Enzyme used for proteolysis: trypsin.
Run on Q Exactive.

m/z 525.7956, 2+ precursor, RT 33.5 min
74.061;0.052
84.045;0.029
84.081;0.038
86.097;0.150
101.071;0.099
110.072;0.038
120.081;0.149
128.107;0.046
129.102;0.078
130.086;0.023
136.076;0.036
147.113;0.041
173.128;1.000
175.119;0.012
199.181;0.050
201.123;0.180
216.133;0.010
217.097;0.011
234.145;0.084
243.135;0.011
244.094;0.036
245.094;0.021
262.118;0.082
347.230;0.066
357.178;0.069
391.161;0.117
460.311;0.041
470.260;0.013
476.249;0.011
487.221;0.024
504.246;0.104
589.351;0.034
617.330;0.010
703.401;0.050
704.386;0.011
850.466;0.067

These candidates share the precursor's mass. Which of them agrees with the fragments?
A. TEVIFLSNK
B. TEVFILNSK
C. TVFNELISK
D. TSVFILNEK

C; TVFNELISK.

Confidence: very strong
Peak labels: 173.13 is a2; 201.12 is b2; 86.10 is immonium L/I; 120.08 is immonium F; 391.16 is internal FNE; 504.25 is internal FNEL; 234.15 is y2; 262.12 is internal FN; 129.10 is y1-H2O; 357.18 is internal NEL; 850.47 is y7; 347.23 is y3; 74.06 is a1; 703.40 is y6; 147.11 is y1; 460.31 is y4; 84.08 is immonium K-NH3; 244.09 is internal NE; 589.35 is y5; 84.05 is immonium E-H2O; 130.09 is y1-NH3; 470.26 is internal NELI; 243.14 is internal EL; 216.13 is y2-H2O